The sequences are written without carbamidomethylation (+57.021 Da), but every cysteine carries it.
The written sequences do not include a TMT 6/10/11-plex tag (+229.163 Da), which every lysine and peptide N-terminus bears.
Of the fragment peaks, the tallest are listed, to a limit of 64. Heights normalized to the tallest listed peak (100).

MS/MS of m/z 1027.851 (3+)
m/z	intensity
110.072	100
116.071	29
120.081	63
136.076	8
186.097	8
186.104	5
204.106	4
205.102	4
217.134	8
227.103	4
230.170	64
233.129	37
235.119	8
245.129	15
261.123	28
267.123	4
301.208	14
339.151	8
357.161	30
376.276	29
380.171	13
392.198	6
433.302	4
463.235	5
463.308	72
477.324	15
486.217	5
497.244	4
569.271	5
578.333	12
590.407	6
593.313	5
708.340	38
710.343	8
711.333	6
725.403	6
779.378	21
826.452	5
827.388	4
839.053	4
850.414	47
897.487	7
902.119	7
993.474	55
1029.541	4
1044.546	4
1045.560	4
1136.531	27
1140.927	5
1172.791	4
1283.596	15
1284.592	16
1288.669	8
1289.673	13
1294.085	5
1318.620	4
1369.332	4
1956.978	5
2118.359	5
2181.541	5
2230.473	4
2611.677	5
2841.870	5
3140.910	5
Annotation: {"y1": 376.28, "y2": 463.31, "y3": 578.33, "y4": 725.40, "y5": 826.45, "y6": 897.49, "y9": 1288.67, "b1": 301.21, "b3": 593.31, "b4": 708.34, "b5": 779.38, "b6": 850.41, "b7": 993.47, "b8": 1136.53, "b9": 1283.60, "int PF-CO": 217.13, "int PY-CO": 233.13, "int HP": 235.12, "int PF": 245.13, "int PY": 261.12, "int PFF": 392.20, "int PFFA": 463.24, "immonium H": 110.07, "immonium F": 120.08, "immonium Y": 136.08, "cleaved tag": 230.17, "b9 iso1": 1284.59}
Peptide: AYEDAAE[Methyl]E[Methyl]FHPYIPFFATFDSK
How sure: fairly confident, 90%
Modified residues: methylation on E7 and methylation on E8
Molecular formula: C142[13C]8H207N27[15N]2O41
Calculated mass: 3080.5213 Da
Share of listed intensity explained: 74%
Backbone bonds with an ion: 15 of 21
Order not fixed by the main ion series: Y2-E3, H10-I13, P14-F16

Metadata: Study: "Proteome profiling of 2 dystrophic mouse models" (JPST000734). The sample was obtained from Mus musculus. The sample: strain: C57BL/6 background; material: tibialis anterior muscle; health: mixed: healthy and Duchenne muscular dystrophy models; time: 80 weeks of age; multiplexed genotypes: wild type, mdx, mdx52 (3 mice each); fraction: IEF fraction 49. Enzyme used for proteolysis: trypsin. Acquisition: HCD on Q Exactive.